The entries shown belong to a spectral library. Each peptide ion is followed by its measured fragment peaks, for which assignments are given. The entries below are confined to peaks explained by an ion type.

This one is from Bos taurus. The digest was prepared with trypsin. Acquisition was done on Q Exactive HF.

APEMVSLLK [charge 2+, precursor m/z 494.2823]
-----
(70.066 74) "immonium P"
(72.081 22) "immonium V"
(84.045 5) "immonium E-H2O"
(84.081 11) "immonium K-NH3"
(86.097 62) "immonium L/I"
(102.055 7) "immonium E"
(129.103 15) "y1-H2O"
(130.087 11) "y1-NH3"
(141.102 35) "a2"
(147.113 22) "y1"
(169.097 29) "b2"
(199.108 13) "int PE-CO"
(227.102 23) "int PE"
(231.116 3) "int MV"
(260.196 8) "y2"
(280.128 3) "b3-H2O"
(298.140 9) "b3"
(358.144 7) "int PEM"
(449.760 5) "y8-H2O^2+"
(457.210 3) "int PEMV"
(458.762 100) "y8^2+"
(460.314 10) "y4"
(559.381 10) "y5"
(690.421 26) "y6"
(801.450 5) "y7-H2O"
(819.464 28) "y7"
-----
Reliability: 99%

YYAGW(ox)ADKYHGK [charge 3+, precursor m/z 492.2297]
-----
(110.072 6) "immonium H"
(129.103 13) "y1-H2O"
(130.087 6) "y1-NH3"
(136.076 100) "immonium Y"
(147.113 6) "y1"
(186.124 3) "y2-H2O"
(204.134 12) "y2"
(207.113 7) "int YA-CO"
(235.107 2) "int YA"
(260.103 4) "int GW(ox)"
(299.139 32) "a2"
(327.135 3) "b2"
(331.142 4) "int AGW(ox)"
(341.194 7) "y3"
(501.745 11) "y8-H2O^2+"
(504.255 4) "y4"
(510.745 6) "y8^2+"
(530.255 4) "y9-H2O^2+"
(539.256 10) "y9^2+"
(565.773 6) "y10-H2O^2+"
(574.778 15) "y10^2+"
(632.349 3) "y5"
(647.302 3) "y11-H2O^2+"
(656.308 7) "y11^2+"
(747.380 7) "y6"
(818.418 10) "y7"
(1077.498 3) "y9"
-----
Reliability: 90%

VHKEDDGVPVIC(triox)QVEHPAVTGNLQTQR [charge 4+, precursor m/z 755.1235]
-----
(237.133 21) "b2"
(272.161 51) "int AVT"
(310.211 22) "int PVI"
(366.179 24) "int VEH"
(404.223 30) "y3"
(440.710 29) "b8^2+"
(532.287 33) "y4"
(589.264 68) "int PVIC(triox)Q"
(609.294 24) "b5"
(652.347 18) "y12-H2O^2+"
(717.358 24) "y13-NH3^2+"
(725.882 26) "y13^2+"
(759.413 19) "y6"
(775.404 59) "y14^2+"
(781.339 25) "b7"
(816.430 37) "y7"
(830.929 20) "y15-NH3^2+"
(839.441 27) "y15^2+"
(863.403 24) "b8-NH3"
(880.424 100) "b8"
(914.924 19) "y16^2+"
(917.473 47) "y8"
(971.488 20) "y17^2+"
(1069.531 42) "y19^2+"
(1184.638 59) "y11"
-----
Reliability: 90%

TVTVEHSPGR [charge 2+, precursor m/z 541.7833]
-----
(84.044 9) "immonium E-H2O"
(102.055 8) "immonium E"
(110.071 17) "immonium H"
(173.128 100) "a2"
(175.119 30) "y1"
(201.124 53) "b2"
(277.145 13) "y5^2+"
(284.160 18) "b3-H2O"
(302.171 16) "b3"
(329.194 16) "y3"
(332.662 11) "y6-H2O^2+"
(391.198 14) "y7^2+"
(416.224 30) "y4"
(432.713 7) "y8-H2O^2+"
(441.726 60) "y8^2+"
(532.774 13) "precursor-H2O^2+"
(553.283 36) "y5"
(682.323 37) "y6"
(781.398 14) "y7"
(882.445 42) "y8"
-----
Reliability: 99%